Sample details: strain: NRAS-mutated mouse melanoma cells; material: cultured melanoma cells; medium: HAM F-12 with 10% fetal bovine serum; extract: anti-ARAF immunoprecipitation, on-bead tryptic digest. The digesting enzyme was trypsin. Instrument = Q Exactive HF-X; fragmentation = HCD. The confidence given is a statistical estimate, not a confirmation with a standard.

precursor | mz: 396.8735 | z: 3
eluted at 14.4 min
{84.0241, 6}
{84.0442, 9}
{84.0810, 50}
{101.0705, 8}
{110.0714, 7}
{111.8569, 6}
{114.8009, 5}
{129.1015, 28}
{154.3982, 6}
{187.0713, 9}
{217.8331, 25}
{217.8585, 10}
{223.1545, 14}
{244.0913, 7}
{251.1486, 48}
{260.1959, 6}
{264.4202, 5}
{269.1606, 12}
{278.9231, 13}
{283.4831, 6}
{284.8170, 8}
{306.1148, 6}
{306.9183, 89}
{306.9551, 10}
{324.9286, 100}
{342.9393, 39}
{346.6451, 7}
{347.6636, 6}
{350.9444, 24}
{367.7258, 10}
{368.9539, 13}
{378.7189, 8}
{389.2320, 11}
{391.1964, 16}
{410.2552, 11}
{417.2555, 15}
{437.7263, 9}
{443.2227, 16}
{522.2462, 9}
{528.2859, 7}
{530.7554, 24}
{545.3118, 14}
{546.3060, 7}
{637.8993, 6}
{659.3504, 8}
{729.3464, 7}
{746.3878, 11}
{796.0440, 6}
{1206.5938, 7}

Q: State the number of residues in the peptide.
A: A total of 11 residues.

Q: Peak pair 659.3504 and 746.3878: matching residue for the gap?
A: A residue mass of 87.0320, that of serine (S), matches the observed gap of 87.0374.

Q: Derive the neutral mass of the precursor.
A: 1187.599 Da = 3 × (m/z − 1.00728).

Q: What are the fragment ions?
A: 417.26 [y3]; 545.31 [y4]; 659.35 [y5]; 746.39 [y6]; 437.73 [y8++]; 530.76 [y10++]; 443.22 [b5]; 129.10 [y1-H2O]; 528.29 [y4-NH3]; 522.25 [y10-NH3++]; 391.20 [p-NH3+++]; 84.04 [immonium E-H2O]; 84.08 [immonium K-NH3]; 101.07 [immonium Q]

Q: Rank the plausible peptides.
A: KGEGASNQNRK
Estimated confidence: 0.99

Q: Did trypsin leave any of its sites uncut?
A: 2 found, after K1 and R10.

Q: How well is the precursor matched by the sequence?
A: The theoretical m/z is 396.8742, which gives an error of -1.7 ppm.